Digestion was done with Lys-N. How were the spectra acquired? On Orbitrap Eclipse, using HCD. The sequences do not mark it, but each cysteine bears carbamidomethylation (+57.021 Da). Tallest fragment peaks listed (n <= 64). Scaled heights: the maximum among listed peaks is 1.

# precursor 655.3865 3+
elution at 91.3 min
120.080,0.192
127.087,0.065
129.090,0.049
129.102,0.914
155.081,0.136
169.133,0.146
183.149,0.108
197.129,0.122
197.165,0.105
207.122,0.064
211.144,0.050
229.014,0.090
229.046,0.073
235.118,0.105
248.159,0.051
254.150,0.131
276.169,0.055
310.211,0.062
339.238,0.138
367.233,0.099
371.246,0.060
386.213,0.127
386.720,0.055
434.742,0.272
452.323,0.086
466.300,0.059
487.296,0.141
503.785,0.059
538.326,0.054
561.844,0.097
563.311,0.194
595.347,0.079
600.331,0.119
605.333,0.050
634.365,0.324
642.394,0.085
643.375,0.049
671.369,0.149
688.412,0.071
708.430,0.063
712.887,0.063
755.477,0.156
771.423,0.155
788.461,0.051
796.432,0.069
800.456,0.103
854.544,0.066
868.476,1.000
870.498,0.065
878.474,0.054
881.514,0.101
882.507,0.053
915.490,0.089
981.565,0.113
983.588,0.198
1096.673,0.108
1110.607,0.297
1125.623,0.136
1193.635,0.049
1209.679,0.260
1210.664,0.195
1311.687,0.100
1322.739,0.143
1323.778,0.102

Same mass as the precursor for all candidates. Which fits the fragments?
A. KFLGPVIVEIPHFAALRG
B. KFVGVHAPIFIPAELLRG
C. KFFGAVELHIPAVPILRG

Selected: A, KFLGPVIVEIPHFAALRG.

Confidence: very high, 99%
Assignments:
487.296  y(5)
634.365  y(6)
771.423  y(7)
386.213  y(7)^2+
868.476  y(8)
434.742  y(8)^2+
981.565  y(9)
1110.607  y(10)
1209.679  y(11)
605.333  y(11)^2+
276.169  b(2)
642.394  b(6)
755.477  b(7)
854.544  b(8)
983.588  b(9)
1096.673  b(10)
371.246  b(3)-H2O
127.087  internal GP-CO
155.081  internal GP
169.133  internal PV-CO
183.149  internal IP-CO
197.129  internal PV
207.122  internal PH-CO
211.144  internal IP
235.118  internal PH
254.150  internal GPV
310.211  internal PVI
367.233  internal LGPV
120.080  imm. F
Apparently also in the isolation window: KVLDSGAPIKIPVGPETLGRIM[+15.9949]NVIGEPIDERGPIKT (6+), giving y(2) 248.159, b(6) 600.331, b(7) 671.369, y(7) 800.456, y(8) 915.490, y(10) 1125.623, y(12) 1311.687